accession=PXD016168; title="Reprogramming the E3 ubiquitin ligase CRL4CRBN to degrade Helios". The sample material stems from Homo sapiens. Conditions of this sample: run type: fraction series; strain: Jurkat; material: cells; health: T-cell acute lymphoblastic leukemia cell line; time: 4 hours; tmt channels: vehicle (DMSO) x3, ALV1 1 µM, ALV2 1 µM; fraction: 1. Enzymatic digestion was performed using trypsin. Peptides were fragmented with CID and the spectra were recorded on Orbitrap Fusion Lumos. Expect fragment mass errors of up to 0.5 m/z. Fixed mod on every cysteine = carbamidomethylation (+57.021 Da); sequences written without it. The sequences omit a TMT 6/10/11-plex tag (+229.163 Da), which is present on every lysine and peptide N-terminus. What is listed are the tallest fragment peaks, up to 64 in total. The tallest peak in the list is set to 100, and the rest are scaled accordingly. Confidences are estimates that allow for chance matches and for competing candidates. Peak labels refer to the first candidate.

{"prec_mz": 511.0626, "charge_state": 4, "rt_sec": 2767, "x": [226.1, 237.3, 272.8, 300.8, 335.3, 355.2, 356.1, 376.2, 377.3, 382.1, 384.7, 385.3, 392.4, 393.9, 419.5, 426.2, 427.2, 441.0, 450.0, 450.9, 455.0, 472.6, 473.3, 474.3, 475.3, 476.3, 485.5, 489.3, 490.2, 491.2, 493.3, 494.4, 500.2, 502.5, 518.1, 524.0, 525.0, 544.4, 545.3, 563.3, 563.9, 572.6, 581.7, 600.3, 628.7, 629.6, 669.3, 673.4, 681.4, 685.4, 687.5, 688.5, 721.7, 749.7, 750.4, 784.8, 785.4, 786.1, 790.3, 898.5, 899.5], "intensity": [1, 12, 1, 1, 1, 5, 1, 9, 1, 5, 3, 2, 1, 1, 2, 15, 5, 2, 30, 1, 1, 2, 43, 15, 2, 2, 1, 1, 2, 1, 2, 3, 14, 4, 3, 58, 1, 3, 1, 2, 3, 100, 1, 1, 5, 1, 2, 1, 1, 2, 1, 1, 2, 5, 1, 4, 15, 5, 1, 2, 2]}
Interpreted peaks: {"237.3": "y2²⁺", "376.2": "y1", "377.3": "y1 isotope", "450.0": "y6²⁺", "473.3": "y2", "474.3": "y2 isotope", "524.0": "y10³⁺", "544.4": "y3", "545.3": "y3 isotope", "572.6": "b6²⁺", "628.7": "y7²⁺", "749.7": "b9²⁺", "785.4": "y10²⁺ or b10²⁺", "898.5": "y6"}
Candidate: ELQSVKPQEAPK - 99%
Chemical formula: C83[13C]12H160N19[15N]3O26
Theoretical neutral mass: 2040.2188 Da
Error: +1.2 ppm
Cleavages seen: 6 of 11
Source protein: G-patch domain and KOW motifs-containing protein (GPKOW, Q92917)
Protein positions: 56-67
Neutral mass: 2040.221 Da
Residues the ladder does not order: E1-L2, Q3-V5, P7-E9